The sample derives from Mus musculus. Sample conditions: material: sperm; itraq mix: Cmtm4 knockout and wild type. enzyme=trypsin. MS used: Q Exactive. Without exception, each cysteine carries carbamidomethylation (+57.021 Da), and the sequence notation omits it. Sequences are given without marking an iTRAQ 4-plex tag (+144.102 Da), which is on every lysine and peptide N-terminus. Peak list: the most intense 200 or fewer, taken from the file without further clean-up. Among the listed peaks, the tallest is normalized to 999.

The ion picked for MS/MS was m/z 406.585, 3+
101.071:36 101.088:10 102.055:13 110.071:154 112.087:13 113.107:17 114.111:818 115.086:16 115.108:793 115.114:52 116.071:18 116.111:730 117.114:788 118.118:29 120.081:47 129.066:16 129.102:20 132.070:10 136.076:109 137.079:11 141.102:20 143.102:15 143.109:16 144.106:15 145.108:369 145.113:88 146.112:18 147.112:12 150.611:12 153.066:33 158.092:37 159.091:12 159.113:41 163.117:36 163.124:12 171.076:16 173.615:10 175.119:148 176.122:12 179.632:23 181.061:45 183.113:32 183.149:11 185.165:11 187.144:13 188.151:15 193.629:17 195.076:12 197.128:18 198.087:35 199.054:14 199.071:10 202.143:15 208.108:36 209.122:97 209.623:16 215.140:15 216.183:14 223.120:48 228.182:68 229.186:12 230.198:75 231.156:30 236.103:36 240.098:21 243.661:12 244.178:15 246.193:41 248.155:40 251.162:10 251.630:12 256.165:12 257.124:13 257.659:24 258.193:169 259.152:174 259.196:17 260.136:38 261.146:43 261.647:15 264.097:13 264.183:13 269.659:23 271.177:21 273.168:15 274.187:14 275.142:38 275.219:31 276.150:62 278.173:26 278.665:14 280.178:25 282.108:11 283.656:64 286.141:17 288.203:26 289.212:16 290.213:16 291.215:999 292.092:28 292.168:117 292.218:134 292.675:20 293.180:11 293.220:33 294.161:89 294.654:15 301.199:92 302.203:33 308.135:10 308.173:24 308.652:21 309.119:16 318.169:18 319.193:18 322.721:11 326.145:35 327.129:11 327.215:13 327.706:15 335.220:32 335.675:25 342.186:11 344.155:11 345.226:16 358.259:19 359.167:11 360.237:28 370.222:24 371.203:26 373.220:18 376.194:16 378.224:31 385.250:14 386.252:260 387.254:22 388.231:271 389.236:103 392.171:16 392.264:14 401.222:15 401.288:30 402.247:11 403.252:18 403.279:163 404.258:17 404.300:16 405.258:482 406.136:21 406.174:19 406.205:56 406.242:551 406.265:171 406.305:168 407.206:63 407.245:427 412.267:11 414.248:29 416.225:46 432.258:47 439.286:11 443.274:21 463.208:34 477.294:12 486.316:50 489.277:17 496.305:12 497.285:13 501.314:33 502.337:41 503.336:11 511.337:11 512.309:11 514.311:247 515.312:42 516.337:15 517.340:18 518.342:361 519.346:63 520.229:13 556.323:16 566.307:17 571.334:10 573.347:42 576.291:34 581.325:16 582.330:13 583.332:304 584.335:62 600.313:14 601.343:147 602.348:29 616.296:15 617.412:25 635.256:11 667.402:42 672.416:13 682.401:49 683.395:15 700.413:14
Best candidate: IQQSVLNK
Certainty: 0.99
Lower-ranked matches: none found
PTMs: only the fixed ones
Explained intensity: 55%
Protein: Cilia- and flagella-associated protein 58 (Cfap58, B2RW38)
Position in protein: 633-640
Protein's organism: Mus musculus
Neutral mass: 1216.733 Da
Order not fixed by the main ion series: L6-N7
Fragment annotation:
101.071: imm Q
114.111: reporter ion
115.108: reporter ion
115.114: reporter ion
116.111: reporter ion
117.114: reporter ion
118.118: reporter ion iso1
145.108: whole tag
146.112: whole tag iso1
230.198: a1
251.162: y3-NH3^2+
257.124: int(QQ)
258.193: b1
259.196: b1 iso1
274.187: y1-NH3
278.173: y6^3+
291.215: y1
292.218: y1 iso1
293.220: y1 iso2
326.145: int(QQS-H2O)
344.155: int(QQS)
358.259: a2
386.252: b2
387.254: b2 iso1
388.231: y2-NH3
389.236: y2-NH3 iso1
486.316: a3
496.305: b3-H2O
497.285: b3-NH3
501.314: y3-NH3
514.311: b3
515.312: b3 iso1
518.342: y3
519.346: y3 iso1
573.347: a4
583.332: b4-H2O
584.335: b4-H2O iso1
601.343: b4
602.348: b4 iso1
617.412: y4
672.416: a5
682.401: b5-H2O
700.413: b5